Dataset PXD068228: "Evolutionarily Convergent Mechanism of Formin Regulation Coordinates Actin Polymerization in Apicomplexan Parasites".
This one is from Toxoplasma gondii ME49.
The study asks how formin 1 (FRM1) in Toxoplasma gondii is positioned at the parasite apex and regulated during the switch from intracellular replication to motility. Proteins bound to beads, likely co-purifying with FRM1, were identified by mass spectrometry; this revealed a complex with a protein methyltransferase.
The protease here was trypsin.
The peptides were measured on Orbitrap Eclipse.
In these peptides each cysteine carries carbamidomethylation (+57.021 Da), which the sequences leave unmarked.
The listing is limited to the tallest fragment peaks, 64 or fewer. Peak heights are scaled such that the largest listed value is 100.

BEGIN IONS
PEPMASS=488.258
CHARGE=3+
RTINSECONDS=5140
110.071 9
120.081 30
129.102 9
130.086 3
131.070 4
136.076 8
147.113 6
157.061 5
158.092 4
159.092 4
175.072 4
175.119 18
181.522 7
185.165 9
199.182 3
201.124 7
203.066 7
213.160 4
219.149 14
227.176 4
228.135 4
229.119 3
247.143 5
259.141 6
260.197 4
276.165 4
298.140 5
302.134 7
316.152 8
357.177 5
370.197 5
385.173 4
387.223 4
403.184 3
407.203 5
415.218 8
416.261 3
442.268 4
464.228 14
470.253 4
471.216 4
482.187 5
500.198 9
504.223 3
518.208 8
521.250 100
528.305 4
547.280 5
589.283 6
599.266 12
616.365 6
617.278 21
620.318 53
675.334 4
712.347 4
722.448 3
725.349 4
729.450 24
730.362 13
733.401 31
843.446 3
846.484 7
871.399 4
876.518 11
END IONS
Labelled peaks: y1 +R (175.119) | y2 +T (276.165) | y3 +M (407.203) | y4 +G (464.228) | y5 +G (521.250) | y6 +V (620.318) | y7 +L (733.401) | y8 +I (846.484) | b2 +SD (203.066) | b3 +L (316.152) | b4 +S (403.184) | b5 +D (518.208) | b6 +V (617.278) | b7 +I (730.362) | b8 +L (843.446) | y1-NH3 (158.092) | y2-NH3 (259.141) | y5-NH3 (504.223) | b3-H2O (298.140) | b4-H2O (385.173) | b5-H2O (500.198) | b6-H2O (599.266) | b7-H2O (712.347) | a2 (175.072) | a6 (589.283) | int. VI-CO (185.165) | int. IL-CO (199.182) | int. LS (201.124) | int. VI (213.160) | int. IL (227.176) | int. DL (229.119) | int. SDV (302.134) | int. LSDV (415.218)
Top candidate: SDLSDVILVGGMTR - secure, 99%
Modified residues: none; Explained intensity: 65%; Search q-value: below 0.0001; Protein: Heat shock protein (TGME49_251780, A0A125YYP6); Protein's organism: Toxoplasma gondii; Neutral mass: 1461.752 Da